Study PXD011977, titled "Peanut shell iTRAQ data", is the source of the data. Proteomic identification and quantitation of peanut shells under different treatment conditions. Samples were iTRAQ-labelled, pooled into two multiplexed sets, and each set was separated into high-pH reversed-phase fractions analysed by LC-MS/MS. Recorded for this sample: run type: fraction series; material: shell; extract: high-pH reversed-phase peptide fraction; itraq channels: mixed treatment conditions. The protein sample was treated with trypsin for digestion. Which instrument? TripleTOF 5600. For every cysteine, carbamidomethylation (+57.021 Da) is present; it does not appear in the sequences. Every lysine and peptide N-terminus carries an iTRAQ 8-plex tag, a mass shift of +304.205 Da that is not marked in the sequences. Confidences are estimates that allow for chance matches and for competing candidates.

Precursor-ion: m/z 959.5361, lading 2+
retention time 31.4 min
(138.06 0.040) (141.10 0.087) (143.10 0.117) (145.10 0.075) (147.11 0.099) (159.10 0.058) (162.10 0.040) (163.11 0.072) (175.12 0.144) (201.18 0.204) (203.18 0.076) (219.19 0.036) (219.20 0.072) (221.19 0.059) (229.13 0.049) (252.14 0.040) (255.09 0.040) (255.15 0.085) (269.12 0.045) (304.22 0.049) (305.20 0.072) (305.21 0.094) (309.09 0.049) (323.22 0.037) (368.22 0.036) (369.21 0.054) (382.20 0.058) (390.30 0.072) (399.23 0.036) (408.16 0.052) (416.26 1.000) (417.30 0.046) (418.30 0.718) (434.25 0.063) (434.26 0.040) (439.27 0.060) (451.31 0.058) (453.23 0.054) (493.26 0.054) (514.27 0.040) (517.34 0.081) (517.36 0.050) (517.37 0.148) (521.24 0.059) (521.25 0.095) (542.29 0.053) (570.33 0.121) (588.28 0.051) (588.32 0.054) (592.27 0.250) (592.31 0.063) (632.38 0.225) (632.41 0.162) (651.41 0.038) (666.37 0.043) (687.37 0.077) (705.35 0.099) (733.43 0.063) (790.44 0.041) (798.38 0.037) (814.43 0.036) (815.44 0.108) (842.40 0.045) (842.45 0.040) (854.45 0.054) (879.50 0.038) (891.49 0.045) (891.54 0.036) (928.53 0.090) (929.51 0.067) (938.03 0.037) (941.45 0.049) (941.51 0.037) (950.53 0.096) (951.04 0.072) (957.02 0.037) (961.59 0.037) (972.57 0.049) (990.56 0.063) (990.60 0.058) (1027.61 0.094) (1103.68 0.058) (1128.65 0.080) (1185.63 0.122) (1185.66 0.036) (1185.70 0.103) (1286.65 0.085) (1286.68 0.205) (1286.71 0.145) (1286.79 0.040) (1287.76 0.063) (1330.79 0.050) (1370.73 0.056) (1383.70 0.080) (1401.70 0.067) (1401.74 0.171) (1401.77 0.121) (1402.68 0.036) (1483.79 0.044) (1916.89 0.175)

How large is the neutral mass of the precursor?
Using (m/z − 1.00728) × 2, the mass is 1917.058 Da.

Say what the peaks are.
  175.12 y1 +R
  416.26 y4 +GIA
  588.32 y6 +GD
  687.37 y7 +V
  815.44 y8 +Q
  928.53 y9 +L
  1027.61 y10 +V
  1128.65 y11 +T
  1185.66 y12 +G
  1286.71 y13 +T
  1401.74 y14 +N[Deamidated]
  418.30 b1 +I
  517.36 b2 +V
  733.43 b4 +N[Deamidated]T
  1103.68 b8
  1330.79 b10 +QV
  229.13 y2-NH3
  399.23 y4-NH3
  514.27 y5-NH3
  1383.70 y14-H2O
  1483.79 y15-NH3
  972.57 b7-H2O
  390.30 a1
  950.53 precursor-H2O++
  951.04 precursor-NH3++
  305.21 intact tag

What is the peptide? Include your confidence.
IVN[Deamidated]TGTVLQVGDGIAR [very high]